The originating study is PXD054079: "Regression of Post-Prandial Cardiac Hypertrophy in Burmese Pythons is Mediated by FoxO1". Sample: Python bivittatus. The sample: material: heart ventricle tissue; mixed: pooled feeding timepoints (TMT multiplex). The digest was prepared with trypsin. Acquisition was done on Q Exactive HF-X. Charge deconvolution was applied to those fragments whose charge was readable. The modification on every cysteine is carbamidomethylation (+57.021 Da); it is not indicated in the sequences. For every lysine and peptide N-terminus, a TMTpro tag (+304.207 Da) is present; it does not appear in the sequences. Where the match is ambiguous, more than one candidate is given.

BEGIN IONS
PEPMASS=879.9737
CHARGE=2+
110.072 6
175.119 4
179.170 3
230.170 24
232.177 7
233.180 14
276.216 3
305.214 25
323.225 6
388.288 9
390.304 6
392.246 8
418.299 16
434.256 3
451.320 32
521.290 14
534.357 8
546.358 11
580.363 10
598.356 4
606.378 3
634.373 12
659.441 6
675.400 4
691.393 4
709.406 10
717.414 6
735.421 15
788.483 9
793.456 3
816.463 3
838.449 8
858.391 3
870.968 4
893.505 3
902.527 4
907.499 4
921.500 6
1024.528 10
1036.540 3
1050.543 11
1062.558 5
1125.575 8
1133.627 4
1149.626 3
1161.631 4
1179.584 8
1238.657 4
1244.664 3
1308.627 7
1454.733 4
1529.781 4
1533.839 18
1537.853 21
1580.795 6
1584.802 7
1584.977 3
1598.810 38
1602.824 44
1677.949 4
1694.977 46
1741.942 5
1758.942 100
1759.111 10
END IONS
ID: SELTWEEEK
Confidence: 99%
Close rivals: none close
Chemical formula: C66[13C]14H125N13[15N]4O26
Monoisotopic mass: 1757.9333 Da
Cleavages seen: 8 of 8
What each peak is: y1 +K 451.320, y2 +E 580.363, y3 +E 709.406, y4 +E 838.449, y5 +W 1024.528, y6 +T 1125.575, y7 +L 1238.657, b1 +S 392.246, b2 +E 521.290, b3 +L 634.373, b4 +T 735.421, b5 +W 921.500, b6 +E 1050.543, b7 +E 1179.584, b8 +E 1308.627, y3-H2O 691.393, b4-H2O 717.414, a3 606.378, a5 893.505, precursor-H2O^2+ 870.968, precursor 1758.942, tag ion 305.214